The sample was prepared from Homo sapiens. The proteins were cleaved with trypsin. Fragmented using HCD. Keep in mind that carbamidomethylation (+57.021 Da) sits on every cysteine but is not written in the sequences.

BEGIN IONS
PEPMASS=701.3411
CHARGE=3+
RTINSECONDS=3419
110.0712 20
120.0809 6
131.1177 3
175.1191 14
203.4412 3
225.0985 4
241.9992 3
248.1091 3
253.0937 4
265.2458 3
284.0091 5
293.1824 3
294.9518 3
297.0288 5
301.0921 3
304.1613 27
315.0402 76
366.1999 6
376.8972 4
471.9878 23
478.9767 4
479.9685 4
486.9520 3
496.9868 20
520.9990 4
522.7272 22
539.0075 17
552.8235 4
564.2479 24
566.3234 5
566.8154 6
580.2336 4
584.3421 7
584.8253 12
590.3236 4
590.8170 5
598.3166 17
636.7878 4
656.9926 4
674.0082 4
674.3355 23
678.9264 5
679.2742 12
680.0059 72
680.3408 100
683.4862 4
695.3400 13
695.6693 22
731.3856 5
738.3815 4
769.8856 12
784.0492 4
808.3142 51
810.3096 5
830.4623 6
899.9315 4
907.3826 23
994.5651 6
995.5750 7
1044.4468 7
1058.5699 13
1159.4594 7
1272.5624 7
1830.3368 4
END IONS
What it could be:
- RSLINM(ox)VLDHVEDMEER (0.99)
Elemental formula: C86H144N26O31S2
Error: +3.9 ppm
Intensity explained: 64%
Backbone bonds with an ion: 11 of 16
Source protein: DNA excision repair protein ERCC-6-like (ERCC6L, Q2NKX8)
Protein's organism: Homo sapiens
Measured neutral mass: 2101.001 Da
Residues the ladder does not order: R1-N5, M14-E15
What each peak is:
- imm(H), 110.0712
- y1, 175.1191
- internal-DH-28, 225.0985
- internal-DH, 253.0937
- y2, 304.1613
- b6^2, 366.1999
- y8^2, 522.7272
- y4, 564.2479
- y9^2, 580.2336
- b5, 584.3421
- b10^2, 598.3166
- y10^2, 636.7878
- y5, 679.2742
- prec-64^3, 680.0059
- prec-64^3 isotope, 680.3408
- prec-18^3, 695.3400
- prec-17^3, 695.6693
- b6, 731.3856
- b13^2, 769.8856
- y6, 808.3142
- b7, 830.4623
- b15^2, 899.9315
- y7, 907.3826
- b9-64, 994.5651
- b9-64 isotope, 995.5750
- y8, 1044.4468
- b9, 1058.5699
- y9, 1159.4594
- y10, 1272.5624